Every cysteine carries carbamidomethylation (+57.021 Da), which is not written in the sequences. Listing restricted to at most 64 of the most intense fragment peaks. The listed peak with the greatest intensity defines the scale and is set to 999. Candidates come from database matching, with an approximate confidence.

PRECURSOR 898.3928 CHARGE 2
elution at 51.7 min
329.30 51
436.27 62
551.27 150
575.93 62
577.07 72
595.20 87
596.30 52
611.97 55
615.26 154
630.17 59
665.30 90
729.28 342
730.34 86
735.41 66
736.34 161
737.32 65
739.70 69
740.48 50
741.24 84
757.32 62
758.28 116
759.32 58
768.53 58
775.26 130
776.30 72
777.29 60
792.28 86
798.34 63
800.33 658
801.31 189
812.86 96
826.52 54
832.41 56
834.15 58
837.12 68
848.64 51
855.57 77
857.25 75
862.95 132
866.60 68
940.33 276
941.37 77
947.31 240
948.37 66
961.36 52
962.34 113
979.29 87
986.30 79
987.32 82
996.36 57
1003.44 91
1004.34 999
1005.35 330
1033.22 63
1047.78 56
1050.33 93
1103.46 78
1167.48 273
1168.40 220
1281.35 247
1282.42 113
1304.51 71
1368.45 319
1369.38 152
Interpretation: GNAGQSNYGFANSAM[Oxidation]ER[Label:13C(6)] (99%)
Formula: C66[13C]6H108N24O28S; Explained intensity: 62%; Cleavages seen: 9 of 16; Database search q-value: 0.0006; Protein: Fatty acid synthase (FASN, P49327); Protein positions: 2027-2043; Organism: Homo sapiens
What each peak is:
- 615.26: y5
- 729.28: y6
- 730.34: y6 13C
- 775.26: b8-NH3
- 776.30: b8-NH3 13C
- 792.28: b8
- 800.33: y7
- 801.31: y7 13C
- 812.86: y15^2
- 947.31: y8
- 948.37: y8 13C
- 979.29: b10-NH3
- 986.30: y9-H2O
- 987.32: y9-NH3
- 996.36: b10
- 1004.34: y9
- 1005.35: y9 13C
- 1050.33: b11-NH3
- 1167.48: y10
- 1168.40: y10 13C
- 1281.35: y11
- 1282.42: y11 13C
- 1368.45: y12
- 1369.38: y12 13C

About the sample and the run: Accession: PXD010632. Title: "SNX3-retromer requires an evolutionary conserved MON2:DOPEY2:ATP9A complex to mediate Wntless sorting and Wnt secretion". Taxon: Homo sapiens. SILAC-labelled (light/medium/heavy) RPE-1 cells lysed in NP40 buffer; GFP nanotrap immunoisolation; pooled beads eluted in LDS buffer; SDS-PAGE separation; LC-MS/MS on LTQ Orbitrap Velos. Experimental condition: strain: RPE-1; material: cell lysate; extract: GFP nanotrap immunoprecipitation; silac channels: GFP (light), GFP-SNX3 (medium), GFP-SNX12 (heavy). The proteins had been digested by trypsin. Recorded with CID fragmentation (instrument: LTQ Orbitrap Velos). The fragment scans are low resolution (about ±0.5 m/z).